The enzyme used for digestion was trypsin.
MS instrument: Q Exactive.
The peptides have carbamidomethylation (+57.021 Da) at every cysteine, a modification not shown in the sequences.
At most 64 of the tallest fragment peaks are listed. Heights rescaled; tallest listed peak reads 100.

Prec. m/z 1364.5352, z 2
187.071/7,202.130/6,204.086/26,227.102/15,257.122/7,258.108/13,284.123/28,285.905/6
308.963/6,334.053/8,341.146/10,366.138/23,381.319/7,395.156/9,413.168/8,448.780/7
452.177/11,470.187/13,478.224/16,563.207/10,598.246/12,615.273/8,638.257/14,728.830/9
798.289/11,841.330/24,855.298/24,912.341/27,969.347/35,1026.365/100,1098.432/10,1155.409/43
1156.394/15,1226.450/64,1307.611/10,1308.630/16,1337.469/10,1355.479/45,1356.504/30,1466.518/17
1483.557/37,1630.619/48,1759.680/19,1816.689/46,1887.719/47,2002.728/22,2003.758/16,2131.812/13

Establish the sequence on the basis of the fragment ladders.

With a charge of 2+, the precursor at m/z 1364.5352 amounts to 2727.056 Da as a neutral molecule.

The y ladder begins at 19.018 (water plus a proton) and is read from the C-terminus:
y(n) 478.224: +459.206 = a gap, left open
y(n) 638.257: +160.033 = C(+57.02)
y(n) 798.289: +160.032 = C(+57.02)
y(n) 855.298: +57.009 = G
y(n) 969.347: +114.049 = a mass that would fit N, or G + G
y(n) 1026.365: +57.018 = G
y(n) 1155.409: +129.044 = E
y(n) 1226.450: +71.041 = A
y(n) 1355.479: +129.029 = E
y(n) 1483.557: +128.078 = Q
y(n) 1630.619: +147.062 = F
y(n) 1887.719: +257.100 = a gap that could be A + W, or C(+57.02) + P, or E + Q
y(n) 2002.728: +115.009 = D
The whole peptide (MH+) lies 725.34 above the last y ion, matching a gap, left open

With a proton (1.007) as the starting point, the b ladder from the N-terminus reads:
b(n) 284.123: +283.116 = a gap that could be P + W
b(n) 341.146: +57.023 = G
b(n) 470.187: +129.041 = E
b(n) 598.246: +128.059 = Q
b(n) 841.330: +243.084 = a gap that could be D + Q, or E + N, or G + W
b(n) 1098.432: +257.102 = a gap that could be A + W, or C(+57.02) + P, or E + Q

Joining the ladders at b 598.246 and y 2002.728: 128.10 = Q

Sequence with mass gaps: [283.116]GEQQD[257.102]FQEAEG[114.049]GCC[459.206].

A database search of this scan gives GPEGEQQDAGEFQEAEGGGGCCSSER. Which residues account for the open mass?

Gap 283.116 -> GPE (283.117)
Gap 257.102 -> AGE (257.101)
Gap 114.049 -> GG (114.043)
Gap 459.206 -> SSER (459.208)
Whole peptide: calculated 2727.041 Da, measured 2727.056.

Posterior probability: 0.99
Fragment assignments: 187.071 internal EG, 227.102 internal PE, 257.122 internal QQ, 258.108 internal EQ, 284.123 b3, 341.146 b4, 413.168 internal PEGE, 452.177 b5-H2O, 470.187 b5, 478.224 y4, 598.246 b6, 638.257 y5, 798.289 y6, 841.330 b8, 855.298 y7, 912.341 y8, 969.347 y9, 1026.365 y10, 1098.432 b11, 1155.409 y11, 1226.450 y12, 1337.469 y13-H2O, 1355.479 y13, 1466.518 y14-NH3, 1483.557 y14, 1630.619 y15, 1759.680 b17, 1816.689 b18, 1887.719 y18, 2002.728 y19